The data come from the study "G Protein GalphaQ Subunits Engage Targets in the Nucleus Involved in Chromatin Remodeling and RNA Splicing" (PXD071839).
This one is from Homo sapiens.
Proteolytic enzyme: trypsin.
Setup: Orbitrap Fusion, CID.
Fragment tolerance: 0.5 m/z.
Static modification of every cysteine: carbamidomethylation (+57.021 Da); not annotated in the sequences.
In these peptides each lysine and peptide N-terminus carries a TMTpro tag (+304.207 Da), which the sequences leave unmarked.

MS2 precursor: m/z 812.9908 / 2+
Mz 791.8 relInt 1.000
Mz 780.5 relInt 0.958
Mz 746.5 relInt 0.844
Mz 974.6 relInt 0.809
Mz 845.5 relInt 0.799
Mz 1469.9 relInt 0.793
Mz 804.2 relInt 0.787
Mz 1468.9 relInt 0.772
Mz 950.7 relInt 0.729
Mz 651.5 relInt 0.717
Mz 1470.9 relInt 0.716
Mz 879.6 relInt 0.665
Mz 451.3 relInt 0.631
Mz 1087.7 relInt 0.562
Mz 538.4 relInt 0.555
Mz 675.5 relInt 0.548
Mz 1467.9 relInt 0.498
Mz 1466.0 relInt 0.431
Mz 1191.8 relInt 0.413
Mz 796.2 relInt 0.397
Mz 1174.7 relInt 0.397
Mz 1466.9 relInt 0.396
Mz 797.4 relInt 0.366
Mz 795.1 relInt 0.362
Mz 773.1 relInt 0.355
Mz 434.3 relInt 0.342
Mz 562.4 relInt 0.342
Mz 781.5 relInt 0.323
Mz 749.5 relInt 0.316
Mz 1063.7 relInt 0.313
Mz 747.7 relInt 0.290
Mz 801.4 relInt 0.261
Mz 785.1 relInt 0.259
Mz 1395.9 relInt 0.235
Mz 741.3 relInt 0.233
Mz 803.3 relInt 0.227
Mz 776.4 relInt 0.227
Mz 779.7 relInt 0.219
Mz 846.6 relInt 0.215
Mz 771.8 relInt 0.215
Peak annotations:
451.3: y1 +K
538.4: y2 +S
651.5: y3 +L
780.5: y4 +E
879.6: y5 +V
950.7: y6 +A
1063.7: y7 +L
1191.8: y8 +Q
434.3: b1 +E
562.4: b2 +Q
675.5: b3 +L
746.5: b4 +A
845.5: b5 +V
974.6: b6 +E
1087.7: b7 +L
1174.7: b8 +S
804.2: precursor-H2O++
781.5: y4 M+1
846.6: b5 M+1
Peptide: EQLAVELSK
Reliability: 0.99
Intensity explained: 56%
Backbone bonds with an ion: 8 of 8
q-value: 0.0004
Taxon: Homo sapiens
Measured neutral mass: 1623.967 Da